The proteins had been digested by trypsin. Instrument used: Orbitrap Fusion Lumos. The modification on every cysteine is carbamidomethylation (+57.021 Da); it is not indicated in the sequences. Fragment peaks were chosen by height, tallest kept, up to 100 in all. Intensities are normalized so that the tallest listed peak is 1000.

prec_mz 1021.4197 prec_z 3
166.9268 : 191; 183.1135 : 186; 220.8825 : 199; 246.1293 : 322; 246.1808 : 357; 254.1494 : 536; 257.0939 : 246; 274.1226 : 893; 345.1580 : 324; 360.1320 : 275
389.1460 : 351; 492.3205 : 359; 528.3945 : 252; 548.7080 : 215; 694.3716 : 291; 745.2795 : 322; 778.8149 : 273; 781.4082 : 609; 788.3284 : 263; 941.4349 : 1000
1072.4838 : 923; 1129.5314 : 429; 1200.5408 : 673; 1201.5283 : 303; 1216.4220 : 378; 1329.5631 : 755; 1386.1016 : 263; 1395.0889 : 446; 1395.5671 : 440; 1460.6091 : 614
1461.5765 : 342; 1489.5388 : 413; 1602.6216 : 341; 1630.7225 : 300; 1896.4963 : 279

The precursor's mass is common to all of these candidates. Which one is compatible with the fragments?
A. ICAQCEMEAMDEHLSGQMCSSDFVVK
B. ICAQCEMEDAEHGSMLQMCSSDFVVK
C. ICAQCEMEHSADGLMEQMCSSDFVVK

C, which is ICAQCEMEHSADGLMEQMCSSDFVVK. Matched b and y ion counts: 10 for A, 10 for B and 16 for C.

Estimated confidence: 0.99
Peak identities: 246.13 [a2]; 246.18 [y2]; 274.12 [b2]; 345.16 [b3]; 360.13 [CAQ internal]; 389.15 [MEQ internal]; 492.32 [y4]; 694.37 [y6]; 745.28 [b13++]; 781.41 [y7]; 941.43 [y8]; 1072.48 [y9]; 1200.54 [y10]; 1329.56 [y11]; 1395.09 [y24++]; 1460.61 [y12]; 1489.54 [b13]; 1602.62 [b14]; 1630.72 [y14]